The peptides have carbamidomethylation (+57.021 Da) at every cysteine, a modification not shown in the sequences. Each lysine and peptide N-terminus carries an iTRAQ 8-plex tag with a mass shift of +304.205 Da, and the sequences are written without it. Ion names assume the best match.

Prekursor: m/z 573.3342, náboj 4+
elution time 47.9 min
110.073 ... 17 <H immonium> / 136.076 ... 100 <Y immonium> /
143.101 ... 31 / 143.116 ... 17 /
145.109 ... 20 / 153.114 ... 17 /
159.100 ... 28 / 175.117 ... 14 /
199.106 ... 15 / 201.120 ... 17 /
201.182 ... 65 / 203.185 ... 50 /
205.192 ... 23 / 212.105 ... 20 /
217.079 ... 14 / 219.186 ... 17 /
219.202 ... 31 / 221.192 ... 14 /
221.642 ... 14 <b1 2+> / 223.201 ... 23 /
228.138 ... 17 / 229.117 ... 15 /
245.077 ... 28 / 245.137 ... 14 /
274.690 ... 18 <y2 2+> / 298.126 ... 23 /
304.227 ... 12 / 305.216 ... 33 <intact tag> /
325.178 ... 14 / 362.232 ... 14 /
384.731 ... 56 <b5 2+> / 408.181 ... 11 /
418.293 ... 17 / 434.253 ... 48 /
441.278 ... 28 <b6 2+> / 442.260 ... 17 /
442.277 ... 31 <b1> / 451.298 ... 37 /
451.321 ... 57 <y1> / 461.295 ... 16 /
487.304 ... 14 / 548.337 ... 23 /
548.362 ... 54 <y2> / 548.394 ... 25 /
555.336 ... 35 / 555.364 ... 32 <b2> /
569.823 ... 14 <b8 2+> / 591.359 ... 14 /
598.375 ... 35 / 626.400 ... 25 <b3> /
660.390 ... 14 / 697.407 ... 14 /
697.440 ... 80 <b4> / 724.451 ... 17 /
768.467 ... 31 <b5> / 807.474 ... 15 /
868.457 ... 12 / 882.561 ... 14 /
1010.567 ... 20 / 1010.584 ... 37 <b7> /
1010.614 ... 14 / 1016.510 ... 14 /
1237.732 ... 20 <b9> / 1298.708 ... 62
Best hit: HLAAALEQVLQTYPK (prob. 99%)
Chemical formula: C91[13C]14H172N26[15N]2O28
Calculated mass: 2289.3306 Da
Precursor error: -10.0 ppm
Bonds covered: 11 of 14
Taxon: Felis catus
Order taken from the database: L10-Y13

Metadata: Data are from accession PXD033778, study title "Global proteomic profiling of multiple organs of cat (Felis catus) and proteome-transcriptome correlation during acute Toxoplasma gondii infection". organism=Felis catus. Sample details: time: 7 days post-infection. Peptides were generated by digestion with trypsin. Measurements were performed with TripleTOF 5600 as the instrument.